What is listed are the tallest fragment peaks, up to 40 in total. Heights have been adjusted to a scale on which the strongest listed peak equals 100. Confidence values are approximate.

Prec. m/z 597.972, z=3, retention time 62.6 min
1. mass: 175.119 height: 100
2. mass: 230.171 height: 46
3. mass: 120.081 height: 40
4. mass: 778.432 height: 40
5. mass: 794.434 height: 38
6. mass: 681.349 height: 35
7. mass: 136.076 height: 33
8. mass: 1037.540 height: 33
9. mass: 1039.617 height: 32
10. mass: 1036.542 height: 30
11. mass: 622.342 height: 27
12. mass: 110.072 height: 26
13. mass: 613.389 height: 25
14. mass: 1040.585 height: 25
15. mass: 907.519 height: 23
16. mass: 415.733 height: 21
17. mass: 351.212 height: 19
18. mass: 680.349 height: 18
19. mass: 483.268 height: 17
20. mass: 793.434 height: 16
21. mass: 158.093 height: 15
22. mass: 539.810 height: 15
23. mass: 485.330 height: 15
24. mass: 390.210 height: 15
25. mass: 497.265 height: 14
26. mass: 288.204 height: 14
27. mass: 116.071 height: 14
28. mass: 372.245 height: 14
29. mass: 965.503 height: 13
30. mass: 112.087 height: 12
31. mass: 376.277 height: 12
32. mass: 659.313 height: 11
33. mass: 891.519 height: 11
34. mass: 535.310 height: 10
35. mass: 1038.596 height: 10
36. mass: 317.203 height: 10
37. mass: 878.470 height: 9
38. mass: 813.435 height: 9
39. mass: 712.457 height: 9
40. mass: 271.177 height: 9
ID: [TMT6plex]-AAIQVFNC[Carbamidomethyl]PGDSGAR (prob. 99%)
Modified residues: a TMT 6/10/11-plex tag on the N-terminus and carbamidomethylation on C8
Molecular formula: C73[13C]4H123N22[15N]O24S
Backbone bonds with an ion: 7 of 14
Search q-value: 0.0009
Taxon: Drosophila melanogaster
Labelled peaks: {"175.119": "y1", "390.210": "y4", "659.313": "y7", "372.245": "b2", "485.330": "b3", "613.389": "b4", "712.457": "b5", "158.093": "y1-NH3", "112.087": "imm(R-NH3)", "120.081": "imm(F)", "230.171": "tag ion"}

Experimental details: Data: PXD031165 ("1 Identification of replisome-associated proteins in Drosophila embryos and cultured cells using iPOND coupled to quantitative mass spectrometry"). Sample source (organism): Drosophila melanogaster. The proteins were cleaved with trypsin. Dissociation method: HCD.